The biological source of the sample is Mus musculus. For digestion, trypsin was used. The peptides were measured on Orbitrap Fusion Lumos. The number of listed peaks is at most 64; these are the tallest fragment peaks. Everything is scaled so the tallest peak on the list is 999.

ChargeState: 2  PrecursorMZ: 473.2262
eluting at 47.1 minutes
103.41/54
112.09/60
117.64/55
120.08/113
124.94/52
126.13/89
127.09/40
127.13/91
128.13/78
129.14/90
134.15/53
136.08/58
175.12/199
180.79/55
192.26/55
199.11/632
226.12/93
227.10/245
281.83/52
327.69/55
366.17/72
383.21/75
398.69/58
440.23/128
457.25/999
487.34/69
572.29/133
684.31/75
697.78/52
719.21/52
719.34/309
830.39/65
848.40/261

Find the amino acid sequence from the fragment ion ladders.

The precursor, m/z 473.2262 with charge state 2+, has neutral mass 944.438 Da.

y ladder (C-terminus first), start = water + proton (19.018):
y1 175.12: +156.10 = R
y? 457.25: +282.13 = an open gap
y? 572.29: +115.04 = D
y? 719.34: +147.05 = F
y? 848.40: +129.06 = E
Last y -> MH+ (whole peptide): 97.05 = P

What the steps support is PEFD[282.13 Da]R; they leave the rest open.

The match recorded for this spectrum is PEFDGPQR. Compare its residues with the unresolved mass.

282.13: GPQ, 282.133 by calculation
Total: 944.435 Da calculated, 944.438 Da from the precursor.

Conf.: almost certain, 99%
Peak labels: {"112.09": "R-NH3 immonium", "120.08": "F immonium", "175.12": "y1", "199.11": "a2", "226.12": "internal-PQ", "227.10": "b2", "383.21": "y3-NH3", "440.23": "y4-NH3", "457.25": "y4", "572.29": "y5", "719.34": "y6", "830.39": "y7-H2O", "848.40": "y7"}